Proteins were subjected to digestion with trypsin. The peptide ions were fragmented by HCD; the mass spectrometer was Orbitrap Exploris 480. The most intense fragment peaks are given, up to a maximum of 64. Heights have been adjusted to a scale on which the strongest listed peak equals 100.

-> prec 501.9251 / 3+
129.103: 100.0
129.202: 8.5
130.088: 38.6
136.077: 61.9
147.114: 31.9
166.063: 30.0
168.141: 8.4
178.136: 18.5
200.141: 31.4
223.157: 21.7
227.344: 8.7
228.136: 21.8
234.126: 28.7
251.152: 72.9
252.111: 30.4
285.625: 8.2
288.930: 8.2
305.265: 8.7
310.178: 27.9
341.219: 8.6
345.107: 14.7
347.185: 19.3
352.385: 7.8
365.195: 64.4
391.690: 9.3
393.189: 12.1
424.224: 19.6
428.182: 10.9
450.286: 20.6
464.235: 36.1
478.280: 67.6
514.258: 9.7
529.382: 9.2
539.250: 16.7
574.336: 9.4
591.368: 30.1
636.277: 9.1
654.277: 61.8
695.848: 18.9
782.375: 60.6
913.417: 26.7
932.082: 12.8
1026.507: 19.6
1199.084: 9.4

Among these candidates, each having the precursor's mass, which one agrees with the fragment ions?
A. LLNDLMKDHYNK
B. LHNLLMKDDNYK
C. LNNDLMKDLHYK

B fits best. Count of matched b and y ions: 4 for A, 14 for B and 4 for C.

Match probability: 99%
Ions assigned:
* 129.103 = y1-H2O+
* 130.088 = y1-NH3+
* 136.077 = imm Y
* 147.114 = y1+
* 200.141 = int NL-CO
* 223.157 = a2+
* 228.136 = int NL
* 251.152 = b2+
* 252.111 = int HN
* 310.178 = y2+
* 341.219 = int NLL
* 345.107 = int DDN
* 347.185 = b3-H2O+
* 365.195 = b3+
* 391.690 = y6++
* 424.224 = y3+
* 450.286 = a4+
* 464.235 = y11+++
* 478.280 = b4+
* 539.250 = y4+
* 574.336 = b5-NH3+
* 591.368 = b5+
* 654.277 = y5+
* 695.848 = y11++
* 782.375 = y6+
* 913.417 = y7+
* 1026.507 = y8+